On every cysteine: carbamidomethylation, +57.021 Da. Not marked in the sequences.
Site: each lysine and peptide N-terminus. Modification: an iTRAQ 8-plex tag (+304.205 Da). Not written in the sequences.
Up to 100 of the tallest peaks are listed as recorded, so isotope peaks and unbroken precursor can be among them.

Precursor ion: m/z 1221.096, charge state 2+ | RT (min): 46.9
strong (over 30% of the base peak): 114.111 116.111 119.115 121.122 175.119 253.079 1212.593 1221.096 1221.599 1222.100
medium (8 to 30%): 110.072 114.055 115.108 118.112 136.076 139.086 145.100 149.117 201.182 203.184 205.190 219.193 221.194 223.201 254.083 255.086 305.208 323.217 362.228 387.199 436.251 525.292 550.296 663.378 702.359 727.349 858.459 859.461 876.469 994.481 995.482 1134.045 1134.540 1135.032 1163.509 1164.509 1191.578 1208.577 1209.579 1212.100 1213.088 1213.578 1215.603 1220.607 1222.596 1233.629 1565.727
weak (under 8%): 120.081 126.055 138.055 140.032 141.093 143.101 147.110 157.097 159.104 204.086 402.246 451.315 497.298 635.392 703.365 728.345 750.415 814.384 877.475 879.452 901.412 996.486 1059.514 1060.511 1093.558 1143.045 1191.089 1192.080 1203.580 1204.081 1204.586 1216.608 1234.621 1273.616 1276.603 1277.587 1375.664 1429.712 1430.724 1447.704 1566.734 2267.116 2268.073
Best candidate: MNLSEDVDLEDYVARPDR (prob. 99%)
PTMs: only the fixed ones | Elemental formula: C96[13C]7H165N28[15N]O37S | Calculated monoisotopic mass: 2440.1847 Da | Cleavages seen: 11 of 17 | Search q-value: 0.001 | Taxon: Penaeus vannamei | Order not fixed by the main ion series: L9-D11, Y12-R15, P16-D17
Ion assignments:
reporter: 114.111
reporter: 115.108
reporter: 116.111
reporter: 118.112
reporter: 119.115
reporter: 121.122
immonium Y: 136.076
y1: 175.119
y3: 387.199
b1: 436.251
y4-H2O: 525.292
b2: 550.296
a3: 635.392
b3: 663.378
b4: 750.415
y7-H2O: 858.459
y7-H2O M+1: 859.461
y7: 876.469
y7 M+1: 877.475
b5: 879.452
b6: 994.481
b6 M+1: 995.482
b6 M+2: 996.486
b7: 1093.558
b17²⁺: 1134.045
b17²⁺ M+1: 1134.540
b17²⁺ M+2: 1135.032
b8: 1208.577
b8 M+1: 1209.579
prec-H2O²⁺: 1212.100
prec-H2O²⁺ M+1: 1212.593
prec-H2O²⁺ M+2: 1213.088
y10-H2O: 1215.603
y10-H2O M+1: 1216.608
prec²⁺: 1221.096
prec²⁺ M+1: 1221.599
prec²⁺ M+2: 1222.100
prec²⁺ M+3: 1222.596
y10: 1233.629
y12-H2O: 1429.712
y12-H2O M+1: 1430.724
y12: 1447.704
b11: 1565.727
b11 M+1: 1566.734

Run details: Source species: Penaeus vannamei. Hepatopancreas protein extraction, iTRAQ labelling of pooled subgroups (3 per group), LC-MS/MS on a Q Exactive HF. Recorded for this sample: material: hepatopancreas; treatment: white spot syndrome virus infection; time: 12 h post infection. Digest: trypsin. Data were collected on Q Exactive HF.